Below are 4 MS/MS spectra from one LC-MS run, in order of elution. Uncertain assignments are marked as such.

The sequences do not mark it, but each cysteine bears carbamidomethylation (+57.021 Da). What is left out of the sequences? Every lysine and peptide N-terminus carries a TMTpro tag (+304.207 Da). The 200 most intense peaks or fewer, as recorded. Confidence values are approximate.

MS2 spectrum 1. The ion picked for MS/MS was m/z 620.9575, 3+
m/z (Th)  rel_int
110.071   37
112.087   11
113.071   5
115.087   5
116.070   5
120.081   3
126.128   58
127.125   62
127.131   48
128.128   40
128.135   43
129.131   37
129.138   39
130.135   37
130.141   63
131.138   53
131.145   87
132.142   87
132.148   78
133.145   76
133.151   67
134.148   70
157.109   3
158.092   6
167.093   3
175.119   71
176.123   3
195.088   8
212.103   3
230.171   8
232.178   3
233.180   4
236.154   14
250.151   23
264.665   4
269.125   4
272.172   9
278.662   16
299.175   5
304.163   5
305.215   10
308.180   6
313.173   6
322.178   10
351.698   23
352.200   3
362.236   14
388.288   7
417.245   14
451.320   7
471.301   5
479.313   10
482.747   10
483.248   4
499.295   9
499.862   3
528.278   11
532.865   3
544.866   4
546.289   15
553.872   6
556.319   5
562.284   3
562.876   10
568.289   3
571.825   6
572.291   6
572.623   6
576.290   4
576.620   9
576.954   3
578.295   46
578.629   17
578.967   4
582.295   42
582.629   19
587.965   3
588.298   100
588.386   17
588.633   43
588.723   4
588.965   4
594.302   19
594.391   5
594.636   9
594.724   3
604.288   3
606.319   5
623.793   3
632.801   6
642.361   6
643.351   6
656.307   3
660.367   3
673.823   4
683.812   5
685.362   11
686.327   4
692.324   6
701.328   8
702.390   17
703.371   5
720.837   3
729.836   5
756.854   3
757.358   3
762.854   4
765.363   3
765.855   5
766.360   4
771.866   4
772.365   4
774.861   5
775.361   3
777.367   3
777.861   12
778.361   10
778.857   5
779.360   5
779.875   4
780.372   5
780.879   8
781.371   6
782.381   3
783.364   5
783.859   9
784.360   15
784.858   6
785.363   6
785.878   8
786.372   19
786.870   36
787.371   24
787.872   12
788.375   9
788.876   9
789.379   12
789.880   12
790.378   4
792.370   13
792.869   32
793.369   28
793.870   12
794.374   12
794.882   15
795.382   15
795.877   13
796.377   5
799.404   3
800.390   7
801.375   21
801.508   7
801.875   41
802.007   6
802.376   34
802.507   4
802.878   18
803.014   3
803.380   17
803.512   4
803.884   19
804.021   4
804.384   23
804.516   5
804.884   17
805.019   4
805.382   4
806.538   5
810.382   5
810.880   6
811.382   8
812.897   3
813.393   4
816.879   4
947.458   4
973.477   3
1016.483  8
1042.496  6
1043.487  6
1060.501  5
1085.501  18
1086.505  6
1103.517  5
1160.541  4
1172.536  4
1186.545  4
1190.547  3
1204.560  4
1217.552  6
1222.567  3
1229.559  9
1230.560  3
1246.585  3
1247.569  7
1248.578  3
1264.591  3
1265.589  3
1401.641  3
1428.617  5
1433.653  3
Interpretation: GHGSS[Phospho]SFDRELER
Conf.: uncertain
Alternative assignments: GHGSSS[Phospho]FDRELER - outside chance; GHGS[Phospho]SSFDRELER - outside chance
Source protein: Pre-mRNA-splicing factor 38B (PRPF38B, Q5VTL8)
Location: 285-297
Fragment ions (first sequence):
- H immonium, 110.071
- R-NH3 immonium, 112.087
- F immonium, 120.081
- tag reporter, 126.128
- tag reporter, 127.125
- tag reporter, 127.131
- tag reporter, 128.128
- tag reporter, 128.135
- tag reporter, 129.131
- tag reporter, 129.138
- tag reporter, 130.135
- tag reporter, 130.141
- tag reporter, 131.138
- tag reporter, 131.145
- tag reporter, 132.142
- tag reporter, 132.148
- tag reporter, 133.145
- tag reporter, 133.151
- tag reporter, 134.148
- y1-H2O, 157.109
- y1-NH3, 158.092
- y1, 175.119
- y1+i, 176.123
- b2²⁺, 250.151
- b3²⁺, 278.662
- y2, 304.163
- whole tag, 305.215
- b4-H2O²⁺, 313.173
- b4²⁺, 322.178
- y5²⁺, 351.698
- y5²⁺+i, 352.200
- b1, 362.236
- y3, 417.245
- a2, 471.301
- y7²⁺, 482.747
- y7²⁺+i, 483.248
- b2, 499.295
- y4-H2O, 528.278
- y4, 546.289
- b3, 556.319
- prec-H3PO4³⁺, 588.298
- prec-H3PO4³⁺+i, 588.633
- prec-H3PO4³⁺+2i, 588.965
- y10-H3PO4²⁺, 604.288
- y11-H3PO4²⁺, 632.801
- b4, 643.351
- b10-H3PO4²⁺, 673.823
- y5-NH3, 685.362
- y12-H3PO4²⁺, 701.328
- y5, 702.390
- b12-H3PO4²⁺, 794.882
- b12-H3PO4²⁺+i, 795.382
- b12-H3PO4²⁺+2i, 795.877
- b12-H3PO4²⁺+3i, 796.377
- b6-H3PO4, 799.404
- y6-NH3, 800.390
- y7-NH3, 947.458
- y11-H3PO4, 1264.591
- y11-H3PO4+i, 1265.589
- y12-H3PO4, 1401.641

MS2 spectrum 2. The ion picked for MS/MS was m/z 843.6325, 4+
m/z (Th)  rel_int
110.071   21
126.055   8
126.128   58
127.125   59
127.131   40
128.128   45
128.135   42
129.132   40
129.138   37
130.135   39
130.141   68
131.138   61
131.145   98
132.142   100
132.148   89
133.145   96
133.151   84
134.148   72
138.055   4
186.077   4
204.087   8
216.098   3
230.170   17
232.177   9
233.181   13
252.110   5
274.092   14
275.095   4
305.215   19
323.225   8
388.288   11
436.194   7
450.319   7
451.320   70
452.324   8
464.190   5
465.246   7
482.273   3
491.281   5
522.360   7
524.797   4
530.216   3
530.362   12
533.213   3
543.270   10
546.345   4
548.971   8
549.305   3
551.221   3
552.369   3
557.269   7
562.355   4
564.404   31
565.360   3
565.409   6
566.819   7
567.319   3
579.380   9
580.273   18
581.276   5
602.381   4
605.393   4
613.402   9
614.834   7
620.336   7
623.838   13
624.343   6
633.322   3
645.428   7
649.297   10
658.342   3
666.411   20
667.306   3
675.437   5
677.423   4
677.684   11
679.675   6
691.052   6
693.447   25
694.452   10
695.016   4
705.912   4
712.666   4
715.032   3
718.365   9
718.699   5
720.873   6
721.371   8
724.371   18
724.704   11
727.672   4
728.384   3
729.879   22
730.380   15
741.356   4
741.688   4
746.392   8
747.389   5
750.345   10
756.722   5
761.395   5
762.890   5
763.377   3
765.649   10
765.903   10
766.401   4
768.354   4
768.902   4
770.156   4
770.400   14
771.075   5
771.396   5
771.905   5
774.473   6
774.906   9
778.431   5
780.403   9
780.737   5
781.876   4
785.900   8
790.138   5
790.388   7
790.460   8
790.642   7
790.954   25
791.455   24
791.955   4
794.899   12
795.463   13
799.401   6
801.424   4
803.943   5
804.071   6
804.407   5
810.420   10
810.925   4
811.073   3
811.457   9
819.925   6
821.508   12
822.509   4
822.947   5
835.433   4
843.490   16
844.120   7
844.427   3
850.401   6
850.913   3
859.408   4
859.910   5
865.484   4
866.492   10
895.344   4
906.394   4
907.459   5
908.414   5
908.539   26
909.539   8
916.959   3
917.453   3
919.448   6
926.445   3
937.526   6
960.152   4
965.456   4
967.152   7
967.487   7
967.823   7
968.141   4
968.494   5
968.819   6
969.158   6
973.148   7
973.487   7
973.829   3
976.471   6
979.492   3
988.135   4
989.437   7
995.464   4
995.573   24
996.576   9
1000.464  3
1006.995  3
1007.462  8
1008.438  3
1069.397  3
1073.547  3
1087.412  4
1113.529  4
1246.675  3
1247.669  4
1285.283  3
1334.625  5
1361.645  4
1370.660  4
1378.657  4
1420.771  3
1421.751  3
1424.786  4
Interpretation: CDS[Phospho]TSS[Phospho]T[Phospho]PKTPDGGHSSQEIK
Conf.: outside chance
Alternative assignments: CDS[Phospho]TS[Phospho]ST[Phospho]PKTPDGGHSSQEIK - outside chance; CDS[Phospho]TS[Phospho]S[Phospho]TPKTPDGGHSSQEIK - outside chance; CDS[Phospho]TSST[Phospho]PKT[Phospho]PDGGHSSQEIK - outside chance
Fragment ions (first sequence):
- H immonium, 110.071
- tag reporter, 126.128
- tag reporter, 127.125
- tag reporter, 127.131
- tag reporter, 128.128
- tag reporter, 128.135
- tag reporter, 129.132
- tag reporter, 129.138
- tag reporter, 130.135
- tag reporter, 130.141
- tag reporter, 131.138
- tag reporter, 131.145
- tag reporter, 132.142
- tag reporter, 132.148
- tag reporter, 133.145
- tag reporter, 133.151
- tag reporter, 134.148
- int(GGH), 252.110
- whole tag, 305.215
- y1, 451.320
- y1+i, 452.324
- int(PDGGH), 464.190
- b1, 465.246
- int(PDGGHS), 551.221
- y2, 564.404
- y2+i, 565.409
- y7²⁺, 566.819
- y7²⁺+i, 567.319
- b2, 580.273
- b2+i, 581.276
- y9-H2O²⁺, 614.834
- y9²⁺, 623.838
- y9²⁺+i, 624.343
- b3-H3PO4, 649.297
- y3-H2O, 675.437
- y3, 693.447
- y3+i, 694.452
- y11-H2O²⁺, 720.873
- y11-NH3²⁺, 721.371
- y11²⁺, 729.879
- y11²⁺+i, 730.380
- b4-H3PO4, 750.345
- y12²⁺, 780.403
- y4, 821.508
- y4+i, 822.509
- int(PKTPD), 843.490
- y5, 908.539
- y5+i, 909.539
- y6, 995.573
- y6+i, 996.576
- y9, 1246.675
- y9+i, 1247.669

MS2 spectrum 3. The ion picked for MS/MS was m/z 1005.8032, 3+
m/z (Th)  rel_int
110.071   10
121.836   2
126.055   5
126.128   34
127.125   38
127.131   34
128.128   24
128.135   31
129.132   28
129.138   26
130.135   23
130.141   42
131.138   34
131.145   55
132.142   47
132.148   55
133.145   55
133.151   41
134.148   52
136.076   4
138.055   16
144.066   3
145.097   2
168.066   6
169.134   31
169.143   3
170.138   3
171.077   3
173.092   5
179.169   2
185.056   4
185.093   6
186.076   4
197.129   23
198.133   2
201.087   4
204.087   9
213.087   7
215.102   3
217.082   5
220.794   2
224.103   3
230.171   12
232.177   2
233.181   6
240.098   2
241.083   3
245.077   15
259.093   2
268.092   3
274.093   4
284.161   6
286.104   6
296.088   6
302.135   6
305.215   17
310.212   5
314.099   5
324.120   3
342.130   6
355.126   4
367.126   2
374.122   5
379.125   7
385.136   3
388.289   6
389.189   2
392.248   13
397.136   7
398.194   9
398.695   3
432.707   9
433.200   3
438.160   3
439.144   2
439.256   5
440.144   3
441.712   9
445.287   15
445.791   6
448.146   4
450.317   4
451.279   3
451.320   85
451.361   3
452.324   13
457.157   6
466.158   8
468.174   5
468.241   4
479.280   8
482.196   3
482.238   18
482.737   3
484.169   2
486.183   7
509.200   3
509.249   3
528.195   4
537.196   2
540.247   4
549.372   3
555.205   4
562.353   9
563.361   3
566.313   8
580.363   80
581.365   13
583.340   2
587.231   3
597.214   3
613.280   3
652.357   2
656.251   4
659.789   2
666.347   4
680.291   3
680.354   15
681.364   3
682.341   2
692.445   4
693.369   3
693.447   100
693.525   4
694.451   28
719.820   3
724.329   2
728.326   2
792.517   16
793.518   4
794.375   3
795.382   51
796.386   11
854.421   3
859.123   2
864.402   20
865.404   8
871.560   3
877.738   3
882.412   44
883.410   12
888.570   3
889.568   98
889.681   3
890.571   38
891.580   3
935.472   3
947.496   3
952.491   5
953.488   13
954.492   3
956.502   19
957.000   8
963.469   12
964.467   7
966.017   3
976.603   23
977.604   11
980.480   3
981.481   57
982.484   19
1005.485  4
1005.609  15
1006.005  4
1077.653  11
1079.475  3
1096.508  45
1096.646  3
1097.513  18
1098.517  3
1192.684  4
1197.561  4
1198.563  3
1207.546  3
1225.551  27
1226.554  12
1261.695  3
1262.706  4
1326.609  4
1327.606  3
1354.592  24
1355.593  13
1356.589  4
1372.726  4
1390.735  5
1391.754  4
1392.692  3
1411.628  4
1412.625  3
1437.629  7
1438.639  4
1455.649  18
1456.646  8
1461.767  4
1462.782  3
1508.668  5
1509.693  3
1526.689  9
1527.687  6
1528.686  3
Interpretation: SSSNDSVDEETAES[Phospho]DTSPVLEK selected as M+1
Conf.: secure
Elemental formula: C108[13C]14H199N26[15N]4O55P
Source protein: Protein SCAF11 (SCAF11, Q99590)
Location: 400-421
Order not shown by the fragments: E13-S14
Fragment ions:
- tag reporter, 126.128
- tag reporter, 127.125
- tag reporter, 127.131
- tag reporter, 128.128
- tag reporter, 128.135
- tag reporter, 129.132
- tag reporter, 129.138
- tag reporter, 130.135
- tag reporter, 130.141
- tag reporter, 131.138
- tag reporter, 131.145
- tag reporter, 132.142
- tag reporter, 132.148
- tag reporter, 133.145
- tag reporter, 133.151
- tag reporter, 134.148
- int(TA-CO), 145.097
- int(PV-CO), 169.134
- int(PV-CO)+i, 170.138
- int(TA), 173.092
- int(SP), 185.093
- int(PV), 197.129
- int(PV)+i, 198.133
- int(AE), 201.087
- int(VD), 215.102
- int(DT), 217.082
- int(EE-H2O), 241.083
- int(DE), 245.077
- int(EE), 259.093
- int(SPV), 284.161
- int(DSV), 302.135
- whole tag, 305.215
- int(PVL), 310.212
- int(DEE), 374.122
- b1, 392.248
- int(PVLE), 439.256
- y5²⁺, 445.287
- y5²⁺+i, 445.791
- a2, 451.279
- y1, 451.320
- y1+i, 452.324
- b2, 479.280
- y2-H2O, 562.353
- y2-H2O+i, 563.361
- b3, 566.313
- y2, 580.363
- y2+i, 581.365
- a4, 652.357
- b4, 680.354
- y3, 693.447
- y3+i, 694.451
- y4, 792.517
- y4+i, 793.518
- b5, 795.382
- b5+i, 796.386
- a6, 854.421
- b6-H2O, 864.402
- b6-H2O+i, 865.404
- y5-H2O, 871.560
- b6, 882.412
- b6+i, 883.410
- y5, 889.568
- y5+i, 890.571
- y5+2i, 891.580
- a7, 953.488
- a7+i, 954.492
- b7-H2O, 963.469
- b7-H2O+i, 964.467
- y6, 976.603
- y6+i, 977.604
- b7, 981.481
- b7+i, 982.484
- y7, 1077.653
- b8-NH3, 1079.475
- b8, 1096.508
- b8+i, 1097.513
- b8+2i, 1098.517
- y8, 1192.684
- a9, 1197.561
- a9+i, 1198.563
- b9-H2O, 1207.546
- b9, 1225.551
- b9+i, 1226.554
- y9-H3PO4, 1261.695
- y9-H3PO4+i, 1262.706
- b10, 1354.592
- b10+i, 1355.593
- b10+2i, 1356.589
- y10-H3PO4, 1390.735
- b11-H2O, 1437.629
- b11-H2O+i, 1438.639
- b11, 1455.649
- b11+i, 1456.646
- y11-H3PO4, 1461.767
- y11-H3PO4+i, 1462.782
- b12-H2O, 1508.668
- b12, 1526.689
- b12+i, 1527.687
- b12+2i, 1528.686

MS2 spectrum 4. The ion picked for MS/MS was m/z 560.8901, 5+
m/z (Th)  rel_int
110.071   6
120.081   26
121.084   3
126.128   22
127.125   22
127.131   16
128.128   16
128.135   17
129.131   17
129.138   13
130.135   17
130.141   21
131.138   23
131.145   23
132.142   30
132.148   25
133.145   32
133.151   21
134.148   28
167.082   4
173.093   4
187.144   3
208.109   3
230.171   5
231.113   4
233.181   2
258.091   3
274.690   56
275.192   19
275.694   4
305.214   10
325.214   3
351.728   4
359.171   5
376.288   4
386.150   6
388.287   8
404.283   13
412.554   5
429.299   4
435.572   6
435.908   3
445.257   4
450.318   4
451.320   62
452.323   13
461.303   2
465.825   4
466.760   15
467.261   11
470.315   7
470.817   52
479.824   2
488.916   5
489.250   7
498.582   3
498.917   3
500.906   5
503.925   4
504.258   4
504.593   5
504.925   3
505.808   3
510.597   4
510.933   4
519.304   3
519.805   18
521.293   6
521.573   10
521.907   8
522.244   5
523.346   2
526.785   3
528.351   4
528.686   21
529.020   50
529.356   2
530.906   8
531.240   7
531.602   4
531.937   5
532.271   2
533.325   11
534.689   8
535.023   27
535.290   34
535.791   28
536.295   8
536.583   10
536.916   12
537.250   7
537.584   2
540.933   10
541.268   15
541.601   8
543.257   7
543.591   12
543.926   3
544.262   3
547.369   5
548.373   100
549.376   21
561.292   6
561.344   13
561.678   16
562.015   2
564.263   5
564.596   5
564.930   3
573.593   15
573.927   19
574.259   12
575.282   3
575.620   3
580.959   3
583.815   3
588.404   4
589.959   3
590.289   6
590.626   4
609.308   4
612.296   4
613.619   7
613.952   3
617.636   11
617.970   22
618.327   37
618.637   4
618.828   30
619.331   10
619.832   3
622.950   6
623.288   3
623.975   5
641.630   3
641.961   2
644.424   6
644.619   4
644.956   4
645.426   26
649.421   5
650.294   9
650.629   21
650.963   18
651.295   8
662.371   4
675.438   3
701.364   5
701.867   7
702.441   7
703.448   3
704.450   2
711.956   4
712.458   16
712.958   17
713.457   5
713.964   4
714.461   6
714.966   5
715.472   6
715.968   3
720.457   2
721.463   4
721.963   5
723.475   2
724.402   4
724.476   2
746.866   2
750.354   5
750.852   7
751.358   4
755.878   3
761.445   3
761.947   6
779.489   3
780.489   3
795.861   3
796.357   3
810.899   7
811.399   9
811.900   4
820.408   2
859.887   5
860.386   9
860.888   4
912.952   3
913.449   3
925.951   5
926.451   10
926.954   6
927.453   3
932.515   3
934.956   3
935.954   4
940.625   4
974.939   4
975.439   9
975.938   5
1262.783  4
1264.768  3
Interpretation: VEEGGRHPS[Phospho]PCQFTIATPK selected as M+1
Conf.: probable
Elemental formula: C107[13C]14H194N29[15N]4O38PS
Source protein: Histone-lysine N-methyltransferase 2D (KMT2D, O14686)
Location: 3122-3140
Order not shown by the fragments: G4-R6, S9-C11, F13-I15
Fragment ions:
- H immonium, 110.071
- F immonium, 120.081
- F immonium+i, 121.084
- tag reporter, 126.128
- tag reporter, 127.125
- tag reporter, 127.131
- tag reporter, 128.128
- tag reporter, 128.135
- tag reporter, 129.131
- tag reporter, 129.138
- tag reporter, 130.135
- tag reporter, 130.141
- tag reporter, 131.138
- tag reporter, 131.145
- tag reporter, 132.142
- tag reporter, 132.148
- tag reporter, 133.145
- tag reporter, 133.151
- tag reporter, 134.148
- y2²⁺, 274.690
- y2²⁺+i, 275.192
- y2²⁺+2i, 275.694
- whole tag, 305.214
- y3²⁺, 325.214
- y4-H2O²⁺, 351.728
- a1, 376.288
- int(PCQ), 386.150
- b1, 404.283
- y1, 451.320
- y1+i, 452.323
- b6²⁺, 466.760
- b6²⁺+i, 467.261
- b11³⁺, 530.906
- b11³⁺+i, 531.240
- b2, 533.325
- b7²⁺, 535.290
- b7²⁺+i, 535.791
- b7²⁺+2i, 536.295
- y2, 548.373
- y2+i, 549.376
- b12³⁺, 573.593
- b12³⁺+i, 573.927
- b12³⁺+2i, 574.259
- b8²⁺, 583.815
- b9-H3PO4²⁺, 618.327
- b9-H3PO4²⁺+i, 618.828
- b9-H3PO4²⁺+2i, 619.331
- b9-H3PO4²⁺+3i, 619.832
- y3, 649.421
- b3, 662.371
- y4-H2O, 702.441
- y4-H2O+i, 703.448
- y4-H2O+2i, 704.450
- y4, 720.457
- y4+i, 721.463
- b11-H3PO4²⁺, 746.866
- b11²⁺, 795.861
- b11²⁺+i, 796.357
- b12-H3PO4²⁺, 810.899
- b12-H3PO4²⁺+i, 811.399
- b12-H3PO4²⁺+2i, 811.900
- b12²⁺, 859.887
- b12²⁺+i, 860.386
- b12²⁺+2i, 860.888
- y13-NH3²⁺, 925.951
- y13-NH3²⁺+i, 926.451
- y13-NH3²⁺+2i, 926.954
- y13-NH3²⁺+3i, 927.453
- b6, 932.515
- b14-H3PO4²⁺, 934.956
- b14-H2O²⁺, 974.939
- b14-NH3²⁺, 975.439
- b14-NH3²⁺+i, 975.938

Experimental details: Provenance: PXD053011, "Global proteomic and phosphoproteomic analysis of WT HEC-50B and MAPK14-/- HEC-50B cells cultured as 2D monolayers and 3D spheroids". Source organism: Homo sapiens. The digesting enzyme was trypsin. Note that the data were acquired on Orbitrap Exploris 480 with HCD fragmentation.